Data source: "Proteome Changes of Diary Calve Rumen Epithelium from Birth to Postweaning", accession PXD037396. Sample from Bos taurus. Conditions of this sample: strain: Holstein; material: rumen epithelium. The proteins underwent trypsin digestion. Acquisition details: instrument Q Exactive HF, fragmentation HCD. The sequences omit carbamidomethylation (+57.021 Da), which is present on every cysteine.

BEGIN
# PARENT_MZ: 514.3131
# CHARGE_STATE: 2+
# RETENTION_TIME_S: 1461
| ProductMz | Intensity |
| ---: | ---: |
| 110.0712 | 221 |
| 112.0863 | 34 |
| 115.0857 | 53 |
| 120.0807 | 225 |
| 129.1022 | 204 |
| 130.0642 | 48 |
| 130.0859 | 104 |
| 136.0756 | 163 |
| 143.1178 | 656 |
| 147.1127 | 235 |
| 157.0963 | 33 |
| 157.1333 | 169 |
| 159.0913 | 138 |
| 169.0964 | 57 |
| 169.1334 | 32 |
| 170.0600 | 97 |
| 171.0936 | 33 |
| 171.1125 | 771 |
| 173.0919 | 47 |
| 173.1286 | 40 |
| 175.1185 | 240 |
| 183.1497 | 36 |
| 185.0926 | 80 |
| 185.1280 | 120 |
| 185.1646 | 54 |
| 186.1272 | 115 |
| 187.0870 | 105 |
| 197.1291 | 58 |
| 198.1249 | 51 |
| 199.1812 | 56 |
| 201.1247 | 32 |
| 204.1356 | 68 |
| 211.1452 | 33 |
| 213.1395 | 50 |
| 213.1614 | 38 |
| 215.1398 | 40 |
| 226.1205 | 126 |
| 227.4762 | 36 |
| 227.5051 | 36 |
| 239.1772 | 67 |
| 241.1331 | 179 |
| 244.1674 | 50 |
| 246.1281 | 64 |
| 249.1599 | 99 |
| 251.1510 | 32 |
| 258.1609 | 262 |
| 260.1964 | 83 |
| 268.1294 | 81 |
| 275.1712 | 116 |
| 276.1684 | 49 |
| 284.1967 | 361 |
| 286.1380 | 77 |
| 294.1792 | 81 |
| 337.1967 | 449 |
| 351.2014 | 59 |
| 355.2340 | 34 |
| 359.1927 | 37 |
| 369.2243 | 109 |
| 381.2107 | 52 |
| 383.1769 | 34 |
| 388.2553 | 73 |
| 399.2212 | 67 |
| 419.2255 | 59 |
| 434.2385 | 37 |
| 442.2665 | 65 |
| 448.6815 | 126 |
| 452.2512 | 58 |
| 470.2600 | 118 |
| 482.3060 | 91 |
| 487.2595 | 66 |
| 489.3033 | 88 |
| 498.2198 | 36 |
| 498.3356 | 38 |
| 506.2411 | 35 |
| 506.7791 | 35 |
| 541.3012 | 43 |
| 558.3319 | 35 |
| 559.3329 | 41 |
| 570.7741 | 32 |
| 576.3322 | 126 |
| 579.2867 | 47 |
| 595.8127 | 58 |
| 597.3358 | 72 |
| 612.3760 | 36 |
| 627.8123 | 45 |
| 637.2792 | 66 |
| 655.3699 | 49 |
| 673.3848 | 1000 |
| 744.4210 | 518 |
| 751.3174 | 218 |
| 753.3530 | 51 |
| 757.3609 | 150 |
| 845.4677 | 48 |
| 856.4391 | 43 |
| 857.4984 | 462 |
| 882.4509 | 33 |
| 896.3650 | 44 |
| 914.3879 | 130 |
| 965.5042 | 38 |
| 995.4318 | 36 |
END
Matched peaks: 129.10 [y1-H2O]; 130.09 [y1-NH3]; 143.12 [a2]; 147.11 [y1]; 157.10 [int PS-CO]; 157.13 [int IA-CO]; 169.10 [int AP]; 171.11 [b2]; 185.09 [int PS]; 185.13 [int IA]; 185.16 [int VI-CO]; 197.13 [int TL-H2O]; 204.14 [y2]; 213.16 [int VI]; 215.14 [int TL]; 268.13 [int PST-H2O]; 275.17 [y3]; 284.20 [b3]; 286.14 [int PST]; 337.20 [y7(2+)]; 355.23 [b4]; 388.26 [y4]; 399.22 [int PSTL]; 470.26 [int PSTLA]; 489.30 [y5]; 576.33 [y6]; 673.38 [y7]; 744.42 [y8]
Peptide call: AVIAPSTLAGK (99%)
Mods: none; Formula: C46H82N12O14; Theoretical neutral mass: 1026.6073 Da; Intensity explained: 50%; Cleavages seen: 9 of 10; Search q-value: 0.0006; Protein match: NADH dehydrogenase [ubiquinone] 1 beta subcomplex subunit 11, mitochondrial (NDUFB11, Q8HXG5); Residues: 36-46; Neutral mass: 1026.612 Da